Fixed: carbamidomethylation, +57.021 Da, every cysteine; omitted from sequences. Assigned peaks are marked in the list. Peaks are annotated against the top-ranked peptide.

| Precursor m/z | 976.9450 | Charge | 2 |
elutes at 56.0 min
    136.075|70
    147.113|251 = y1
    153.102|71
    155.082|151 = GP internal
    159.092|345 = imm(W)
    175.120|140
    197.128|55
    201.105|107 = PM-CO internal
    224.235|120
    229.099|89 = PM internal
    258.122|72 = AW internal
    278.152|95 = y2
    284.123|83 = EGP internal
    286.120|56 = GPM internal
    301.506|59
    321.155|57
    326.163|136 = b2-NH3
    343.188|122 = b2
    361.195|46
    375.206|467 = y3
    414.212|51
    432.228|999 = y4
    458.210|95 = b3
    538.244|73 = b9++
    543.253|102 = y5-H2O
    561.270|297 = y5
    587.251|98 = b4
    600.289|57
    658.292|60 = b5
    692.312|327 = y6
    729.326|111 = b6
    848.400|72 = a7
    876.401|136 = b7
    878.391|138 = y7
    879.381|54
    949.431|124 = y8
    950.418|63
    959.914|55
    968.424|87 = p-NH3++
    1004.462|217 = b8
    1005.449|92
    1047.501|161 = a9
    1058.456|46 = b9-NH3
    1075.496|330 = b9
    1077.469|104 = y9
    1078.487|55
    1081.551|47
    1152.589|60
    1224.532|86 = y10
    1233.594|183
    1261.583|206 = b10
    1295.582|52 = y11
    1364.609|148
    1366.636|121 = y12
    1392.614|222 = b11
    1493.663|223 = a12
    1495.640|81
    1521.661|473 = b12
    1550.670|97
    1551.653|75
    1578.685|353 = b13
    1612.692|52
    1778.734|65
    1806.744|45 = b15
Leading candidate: WRDEAAFQAWMEGPMK (almost certain)
Modifications: none; Molecular formula: C88H125N23O24S2; Precursor mass error: +2.3 ppm; Intensity explained: 80%; Backbone bonds with an ion: 14 of 15; Neutral mass: 1951.875 Da

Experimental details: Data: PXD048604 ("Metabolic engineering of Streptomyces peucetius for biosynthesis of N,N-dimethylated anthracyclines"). The sample was taken from Streptomyces peucetius subsp. caesius. The protein sample was treated with trypsin for digestion. The mass spectrometer used was Q Exactive HF, with HCD as the fragmentation method.